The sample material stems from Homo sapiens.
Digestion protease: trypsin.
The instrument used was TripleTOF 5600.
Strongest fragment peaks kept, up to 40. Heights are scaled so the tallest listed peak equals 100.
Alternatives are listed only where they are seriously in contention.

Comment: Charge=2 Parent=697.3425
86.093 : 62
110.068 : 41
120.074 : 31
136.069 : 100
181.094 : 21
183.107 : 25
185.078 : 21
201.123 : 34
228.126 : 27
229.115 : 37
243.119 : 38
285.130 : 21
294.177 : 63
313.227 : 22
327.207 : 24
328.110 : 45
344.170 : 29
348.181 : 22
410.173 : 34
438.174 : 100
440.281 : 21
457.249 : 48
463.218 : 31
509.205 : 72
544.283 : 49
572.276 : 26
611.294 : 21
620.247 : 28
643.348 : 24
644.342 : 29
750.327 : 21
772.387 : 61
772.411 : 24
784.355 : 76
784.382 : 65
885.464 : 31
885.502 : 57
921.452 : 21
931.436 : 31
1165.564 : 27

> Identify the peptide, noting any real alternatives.
[-17.0265]-QYYALEVSYFK - 99%

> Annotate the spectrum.
  294.177 y2
  410.173 a3
  438.174 b3
  457.249 y3
  509.205 b4
  544.283 y4
  643.348 y5
  772.387 y6
  885.464 y7